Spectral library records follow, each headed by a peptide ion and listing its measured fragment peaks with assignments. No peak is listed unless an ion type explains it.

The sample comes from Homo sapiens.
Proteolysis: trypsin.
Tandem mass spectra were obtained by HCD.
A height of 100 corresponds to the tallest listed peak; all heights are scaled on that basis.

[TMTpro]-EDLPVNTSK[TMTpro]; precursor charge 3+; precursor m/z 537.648
169.133   14 "internal PV-CO"
188.103   4 "internal NT-CO"
197.128   6 "internal PV"
216.098   5 "internal NT"
305.215   18 "whole tag"
311.171   6 "internal PVN"
368.219   2 "y4-H2O++"
434.259   6 "b1"
451.321   44 "y1"
520.343   5 "y2-H2O"
549.283   77 "b2"
634.374   11 "a3"
639.398   10 "y3"
662.367   100 "b3"
735.431   8 "y4-H2O"
736.416   8 "y4-NH3"
753.442   12 "y4"
759.420   6 "b4"
830.495   3 "a5"
852.510   2 "y5"
858.487   10 "b5"
Confidence: high

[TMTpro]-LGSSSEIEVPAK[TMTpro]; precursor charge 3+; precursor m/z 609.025
141.102   9 "internal PA-CO"
169.097   4 "internal PA"
197.128   3 "internal VP"
199.071   8 "internal SE-H2O"
215.139   3 "internal EI-CO"
217.082   4 "internal SE"
243.134   7 "internal EI"
305.215   8 "whole tag"
310.210   27 "y3++"
390.306   2 "a1"
418.300   11 "b1"
451.322   41 "y1"
475.321   8 "b2"
522.359   33 "y2"
544.342   2 "b3-H2O"
562.353   10 "b3"
601.404   1 "y3-H2O"
619.411   92 "y3"
621.395   2 "a4"
631.375   7 "b4-H2O"
649.385   18 "b4"
708.419   2 "a5"
718.406   19 "b5-H2O"
718.481   4 "y4"
736.417   17 "b5"
837.464   11 "a6"
847.443   8 "b6-H2O"
865.459   100 "b6"
950.547   3 "a7"
978.543   15 "b7"
1079.589   3 "a8"
1107.586   21 "b8"
1206.654   2 "b9"
Confidence: high

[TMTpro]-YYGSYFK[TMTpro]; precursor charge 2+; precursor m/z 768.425
136.075   8 "imm(Y)"
305.215   49 "whole tag"
440.284   48 "a1"
451.321   70 "y1"
468.278   100 "b1"
598.390   58 "y2"
603.349   16 "a2"
631.344   34 "b2"
688.363   20 "b3"
747.400   11 "a4"
761.453   25 "y3"
775.394   47 "b4"
848.484   19 "y4"
905.504   42 "y5"
910.462   20 "a5"
920.451   13 "b5-H2O"
938.450   31 "b5"
1057.529   16 "a6"
1068.566   42 "y6"
1085.527   28 "b6"
Confidence: high